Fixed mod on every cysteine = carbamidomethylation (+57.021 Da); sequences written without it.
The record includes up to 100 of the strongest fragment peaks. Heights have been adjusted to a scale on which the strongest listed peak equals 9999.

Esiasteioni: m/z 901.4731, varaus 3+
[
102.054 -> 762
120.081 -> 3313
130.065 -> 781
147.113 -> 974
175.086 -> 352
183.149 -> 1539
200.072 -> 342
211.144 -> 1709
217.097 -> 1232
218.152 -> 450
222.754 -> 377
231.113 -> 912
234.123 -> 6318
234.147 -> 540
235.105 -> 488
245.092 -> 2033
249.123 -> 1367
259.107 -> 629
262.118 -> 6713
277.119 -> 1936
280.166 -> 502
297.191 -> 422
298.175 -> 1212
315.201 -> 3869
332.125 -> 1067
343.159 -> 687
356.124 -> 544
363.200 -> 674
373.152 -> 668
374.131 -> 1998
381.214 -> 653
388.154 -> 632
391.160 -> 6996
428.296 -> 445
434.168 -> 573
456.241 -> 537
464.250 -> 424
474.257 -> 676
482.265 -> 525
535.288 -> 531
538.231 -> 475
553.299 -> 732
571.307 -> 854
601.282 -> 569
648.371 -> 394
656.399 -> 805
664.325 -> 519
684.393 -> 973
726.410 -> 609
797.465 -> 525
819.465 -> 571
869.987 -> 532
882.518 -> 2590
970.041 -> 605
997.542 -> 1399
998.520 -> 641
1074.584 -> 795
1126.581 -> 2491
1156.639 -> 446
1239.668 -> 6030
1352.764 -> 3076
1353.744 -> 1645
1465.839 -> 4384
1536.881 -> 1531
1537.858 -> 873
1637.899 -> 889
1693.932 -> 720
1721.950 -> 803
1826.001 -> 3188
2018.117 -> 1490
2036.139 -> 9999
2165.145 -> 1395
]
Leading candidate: NFEFEPLSTTALILEDRPSNLPAK, probability 99%
Elemental formula: C122H192N30O39
Precursor error: +0.4 ppm
Matched intensity: 80%
Bonds covered: 19 of 23
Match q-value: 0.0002
Measured neutral mass: 2701.397 Da
Peak annotations: 2036.14 [y19], 391.16 [b3], 262.12 [b2], 234.12 [a2], 1239.67 [y11], 1465.84 [y13], 315.20 [y3], 120.08 [imm(F)], 1826.00 [y17], 1352.76 [y12], 882.52 [y8], 1126.58 [y10], 245.09 [b2-NH3], 374.13 [b3-NH3], 277.12 [internal FE], 211.14 [internal PL], 183.15 [internal PL-CO], 1536.88 [y14], 2018.12 [y19-H2O], 997.54 [y9], 2165.15 [y20], 249.12 [internal FE-CO], 298.18 [y3-NH3], 147.11 [y1], 1637.90 [y15], 571.31 [internal PLSTTA], 1721.95 [y16-NH3], 1074.58 [y20-NH3²⁺], 102.05 [imm(E)], 373.15 [b3-H2O], 259.11 [internal FE-H2O], 726.41 [y7], 970.04 [y18²⁺], 819.47 [y15²⁺], 869.99 [y16²⁺], 538.23 [b4], 218.15 [y2], 1156.64 [y21²⁺], 297.19 [y3-H2O]

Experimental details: Digestion was done with trypsin. Acquisition instrument: Orbitrap Fusion Lumos.